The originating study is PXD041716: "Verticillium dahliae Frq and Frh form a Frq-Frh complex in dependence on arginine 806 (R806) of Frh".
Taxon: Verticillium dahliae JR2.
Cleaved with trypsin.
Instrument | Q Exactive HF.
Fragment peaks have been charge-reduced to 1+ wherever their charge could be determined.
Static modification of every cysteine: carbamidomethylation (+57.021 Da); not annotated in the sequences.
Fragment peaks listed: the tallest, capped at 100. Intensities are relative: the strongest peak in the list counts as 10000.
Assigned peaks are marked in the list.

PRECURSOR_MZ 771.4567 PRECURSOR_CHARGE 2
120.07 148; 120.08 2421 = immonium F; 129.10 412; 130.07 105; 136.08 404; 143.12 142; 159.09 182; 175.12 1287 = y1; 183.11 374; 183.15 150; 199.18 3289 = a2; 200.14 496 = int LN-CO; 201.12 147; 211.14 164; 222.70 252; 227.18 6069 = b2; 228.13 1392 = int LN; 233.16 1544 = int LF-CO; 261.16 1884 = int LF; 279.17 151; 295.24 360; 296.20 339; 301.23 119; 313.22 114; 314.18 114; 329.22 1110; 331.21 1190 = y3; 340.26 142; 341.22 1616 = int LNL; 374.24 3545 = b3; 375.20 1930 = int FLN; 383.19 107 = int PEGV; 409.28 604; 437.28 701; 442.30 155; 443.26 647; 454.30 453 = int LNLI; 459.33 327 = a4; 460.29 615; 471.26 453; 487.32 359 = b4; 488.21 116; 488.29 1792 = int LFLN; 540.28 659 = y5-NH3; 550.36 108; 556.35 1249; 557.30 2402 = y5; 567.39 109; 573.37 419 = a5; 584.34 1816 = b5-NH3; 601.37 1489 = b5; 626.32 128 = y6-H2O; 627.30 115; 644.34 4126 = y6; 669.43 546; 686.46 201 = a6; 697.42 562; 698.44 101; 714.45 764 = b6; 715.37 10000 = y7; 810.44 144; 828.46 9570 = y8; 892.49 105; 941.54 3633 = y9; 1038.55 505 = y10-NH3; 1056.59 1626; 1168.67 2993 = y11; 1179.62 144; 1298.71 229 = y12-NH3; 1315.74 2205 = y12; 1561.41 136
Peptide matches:
1. ILFLNLIASPEGVR: confident
Elemental formula: C72H120N18O19 | Share of listed intensity explained: 84% | Backbone bonds with an ion: 10 of 13 | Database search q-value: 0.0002 | Precursor neutral mass: 1540.899 Da | Residues the ladder does not order: P10-E11, G12-V13